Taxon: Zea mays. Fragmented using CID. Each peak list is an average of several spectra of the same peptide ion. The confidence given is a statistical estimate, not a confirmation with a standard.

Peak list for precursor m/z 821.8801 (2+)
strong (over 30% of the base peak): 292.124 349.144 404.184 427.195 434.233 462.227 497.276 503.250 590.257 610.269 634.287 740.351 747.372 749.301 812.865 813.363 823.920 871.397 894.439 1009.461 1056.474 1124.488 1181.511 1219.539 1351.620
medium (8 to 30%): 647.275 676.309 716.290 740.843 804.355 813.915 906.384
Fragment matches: 404.184 y3, 503.250 y4, 747.372 y6, 894.439 y7, 1124.488 y9, 1181.511 y10, 1351.620 y12, 676.309 y12²⁺, 740.351 y13²⁺, 292.124 b2, 349.144 b3, 462.227 b4, 634.287 b6, 749.301 b7, 1009.461 b9, 434.233 a4, 812.865 p-H2O²⁺, 813.363 p-NH3²⁺, 740.843 y13²⁺ M+1
Best hit: YQGLGN(+0.98)DFIMVDNR
Certainty: 0.99
Alternatives: none close
Elemental formula: C71H107N19O24S
Share of listed intensity explained: 65%
Bonds covered: 11 of 13
Residues the ladder does not order: D12-R14